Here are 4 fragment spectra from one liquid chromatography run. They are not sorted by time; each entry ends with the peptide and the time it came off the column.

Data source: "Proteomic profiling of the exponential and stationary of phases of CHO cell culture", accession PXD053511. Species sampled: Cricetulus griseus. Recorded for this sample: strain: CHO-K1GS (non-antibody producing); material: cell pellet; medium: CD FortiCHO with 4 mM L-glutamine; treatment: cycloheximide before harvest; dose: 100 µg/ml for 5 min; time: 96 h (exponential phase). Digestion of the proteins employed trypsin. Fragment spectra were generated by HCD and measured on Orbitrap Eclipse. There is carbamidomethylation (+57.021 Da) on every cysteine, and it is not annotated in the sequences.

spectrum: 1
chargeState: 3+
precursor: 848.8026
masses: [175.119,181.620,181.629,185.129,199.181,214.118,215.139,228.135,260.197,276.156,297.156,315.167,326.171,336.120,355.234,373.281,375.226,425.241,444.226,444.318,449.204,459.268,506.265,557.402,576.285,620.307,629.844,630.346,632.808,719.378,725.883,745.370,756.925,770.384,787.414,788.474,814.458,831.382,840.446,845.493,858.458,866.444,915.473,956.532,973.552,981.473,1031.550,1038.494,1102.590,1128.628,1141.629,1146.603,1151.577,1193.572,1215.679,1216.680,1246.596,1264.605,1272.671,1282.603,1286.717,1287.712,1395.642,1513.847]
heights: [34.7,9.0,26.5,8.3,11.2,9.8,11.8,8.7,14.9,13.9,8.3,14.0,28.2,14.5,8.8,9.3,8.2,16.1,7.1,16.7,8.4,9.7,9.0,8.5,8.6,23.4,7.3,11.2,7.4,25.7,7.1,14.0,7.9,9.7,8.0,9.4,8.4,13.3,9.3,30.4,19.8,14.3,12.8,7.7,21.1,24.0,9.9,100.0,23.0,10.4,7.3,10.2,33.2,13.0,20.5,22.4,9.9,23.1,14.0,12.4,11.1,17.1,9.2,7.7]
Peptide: VNTFSALANINLALEQGCALALLK, high, 99%
Assignments: 214.118 [b(2)], 260.197 [y(2)], 297.156 [b(3)-H2O], 315.167 [b(3)], 373.281 [y(3)], 444.226 [b(4)-H2O], 444.318 [y(4)], 557.402 [y(5)], 620.307 [b(6)], 788.474 [y(7)], 845.493 [y(8)], 956.532 [y(9)-NH3], 973.552 [y(9)], 1031.550 [b(10)], 1102.590 [y(10)], 1215.679 [y(11)], 1216.680 [y(11) isotope], 1286.717 [y(12)], 1287.712 [y(12) isotope], 1513.847 [y(14)]
Probable co-eluting peptide: ILQSSSEIGYDAMLGDFVNMVEK, 3+, precursor 849.41. Ions: 276.156 [y(2)], 355.234 [b(3)], 375.226 [y(3)], 506.265 [y(4)], 719.378 [y(6)], 745.370 [b(7)], 858.458 [b(8)], 866.444 [y(7)], 981.473 [y(8)], 1038.494 [y(9)], 1151.577 [y(10)], 1193.572 [b(11)], 1264.605 [b(12)], 1395.642 [b(13)]
Retention time: 119.0 min

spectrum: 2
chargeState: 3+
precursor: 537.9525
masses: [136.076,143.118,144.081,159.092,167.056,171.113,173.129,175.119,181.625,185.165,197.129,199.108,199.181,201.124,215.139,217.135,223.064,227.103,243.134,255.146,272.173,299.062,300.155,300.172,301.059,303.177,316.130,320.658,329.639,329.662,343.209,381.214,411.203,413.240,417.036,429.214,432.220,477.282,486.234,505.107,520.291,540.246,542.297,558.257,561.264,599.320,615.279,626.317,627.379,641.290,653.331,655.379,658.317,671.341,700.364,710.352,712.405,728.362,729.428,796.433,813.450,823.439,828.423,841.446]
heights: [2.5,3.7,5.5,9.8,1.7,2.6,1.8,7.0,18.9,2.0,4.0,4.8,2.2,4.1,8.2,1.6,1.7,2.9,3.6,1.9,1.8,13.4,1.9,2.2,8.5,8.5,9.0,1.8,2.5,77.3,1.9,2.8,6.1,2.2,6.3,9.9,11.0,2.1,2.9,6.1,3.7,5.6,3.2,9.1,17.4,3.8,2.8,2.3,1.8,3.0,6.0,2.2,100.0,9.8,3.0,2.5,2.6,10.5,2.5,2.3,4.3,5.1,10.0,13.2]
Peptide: EIWELIGIPEEQR, high, 99%
Assignments: 143.118 [int IG-CO], 159.092 [W immonium], 171.113 [int IG], 175.119 [y(1)], 199.108 [int PE-CO], 215.139 [a(2)], 227.103 [int PE], 243.134 [b(2)], 300.172 [int IW], 303.177 [y(2)], 316.130 [int WE], 320.658 [y(5)-H2O++], 329.662 [y(5)++], 411.203 [b(3)-H2O], 413.240 [int ELIG], 429.214 [b(3)], 432.220 [y(3)], 540.246 [b(4)-H2O], 542.297 [int IWEL], 558.257 [b(4)], 561.264 [y(4)], 641.290 [y(5)-NH3], 653.331 [b(5)-H2O], 658.317 [y(5)], 671.341 [b(5)], 813.450 [a(7)], 823.439 [b(7)-H2O], 828.423 [y(7)], 841.446 [b(7)]
Retention time: 98.8 min

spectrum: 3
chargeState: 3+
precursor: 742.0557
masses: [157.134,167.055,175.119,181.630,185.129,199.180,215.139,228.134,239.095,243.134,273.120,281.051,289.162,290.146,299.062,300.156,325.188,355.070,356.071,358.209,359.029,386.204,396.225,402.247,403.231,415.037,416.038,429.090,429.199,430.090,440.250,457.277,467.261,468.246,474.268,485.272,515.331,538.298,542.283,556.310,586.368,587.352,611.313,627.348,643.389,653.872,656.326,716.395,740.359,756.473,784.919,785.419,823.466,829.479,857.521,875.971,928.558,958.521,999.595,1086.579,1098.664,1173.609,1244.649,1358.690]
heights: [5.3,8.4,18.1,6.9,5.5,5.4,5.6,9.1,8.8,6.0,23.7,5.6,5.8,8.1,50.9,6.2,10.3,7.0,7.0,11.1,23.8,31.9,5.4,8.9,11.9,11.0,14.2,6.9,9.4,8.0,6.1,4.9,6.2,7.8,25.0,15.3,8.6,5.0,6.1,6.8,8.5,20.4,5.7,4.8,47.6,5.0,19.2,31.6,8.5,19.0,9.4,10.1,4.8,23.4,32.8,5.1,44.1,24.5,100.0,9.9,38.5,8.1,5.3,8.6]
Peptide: LADELNPLNASQEIELALDR, high, 99%
Assignments: 157.134 [a(2)], 175.119 [y(1)], 185.129 [b(2)], 273.120 [y(2)-NH3], 290.146 [y(2)], 300.156 [b(3)], 325.188 [int LNP], 386.204 [y(3)-NH3], 396.225 [int PLNA], 403.231 [y(3)], 429.199 [b(4)], 474.268 [y(4)], 542.283 [b(5)], 587.352 [y(5)], 611.313 [int PLNASQ], 656.326 [b(6)], 716.395 [y(6)], 784.919 [y(14)++], 785.419 [y(14)++ isotope], 829.479 [y(7)], 958.521 [y(8)], 1086.579 [y(9)], 1173.609 [y(10)], 1244.649 [y(11)], 1358.690 [y(12)]
Probable co-eluting peptide: SANLVAATLGAILNR, 2+, precursor 742.44. Ions: 289.162 [y(2)], 402.247 [y(3)], 485.272 [b(5)], 515.331 [y(4)], 556.310 [b(6)], 586.368 [y(5)], 627.348 [b(7)], 643.389 [y(6)], 756.473 [y(7)], 857.521 [y(8)], 928.558 [y(9)], 999.595 [y(10)], 1098.664 [y(11)]
Retention time: 109.6 min

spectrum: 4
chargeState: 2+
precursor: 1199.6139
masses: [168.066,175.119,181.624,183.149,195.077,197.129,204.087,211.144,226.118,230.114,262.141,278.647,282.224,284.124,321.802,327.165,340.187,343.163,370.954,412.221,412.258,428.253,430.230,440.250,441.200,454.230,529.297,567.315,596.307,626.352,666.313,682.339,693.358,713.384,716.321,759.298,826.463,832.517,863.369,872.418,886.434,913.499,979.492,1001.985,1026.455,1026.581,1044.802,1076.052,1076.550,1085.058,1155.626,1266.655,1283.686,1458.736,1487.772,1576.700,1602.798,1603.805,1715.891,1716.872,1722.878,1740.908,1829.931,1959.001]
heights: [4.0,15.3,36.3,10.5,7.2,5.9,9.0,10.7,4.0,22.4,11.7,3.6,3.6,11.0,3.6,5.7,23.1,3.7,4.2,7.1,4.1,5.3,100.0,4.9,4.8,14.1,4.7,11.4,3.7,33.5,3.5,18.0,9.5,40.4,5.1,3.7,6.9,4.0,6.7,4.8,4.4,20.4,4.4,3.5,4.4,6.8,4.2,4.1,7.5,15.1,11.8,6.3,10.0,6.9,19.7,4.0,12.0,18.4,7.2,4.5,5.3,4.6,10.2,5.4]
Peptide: TQPLENLDGFQELSLSPVPADK, high, 99%
Assignments: 183.149 [int PL-CO], 197.129 [int PV], 211.144 [int PL], 226.118 [int QP], 230.114 [b(2)], 262.141 [y(2)], 284.124 [int PAD], 327.165 [b(3)], 340.187 [int PLE], 343.163 [int NLD], 412.221 [y(4)-H2O], 412.258 [a(4)], 430.230 [y(4)], 440.250 [b(4)], 454.230 [int PLEN], 529.297 [y(5)], 567.315 [int PLENL], 626.352 [y(6)], 666.313 [b(6)-NH3], 682.339 [int PLENLD], 713.384 [y(7)], 826.463 [y(8)], 913.499 [y(9)], 1026.581 [y(10)], 1076.052 [y(20)-H2O++], 1076.550 [y(20)-NH3++], 1085.058 [y(20)++], 1155.626 [y(11)], 1266.655 [y(12)-NH3], 1283.686 [y(12)], 1487.772 [y(14)], 1602.798 [y(15)], 1603.805 [y(15) isotope], 1715.891 [y(16)], 1829.931 [y(17)]
Retention time: 96.6 min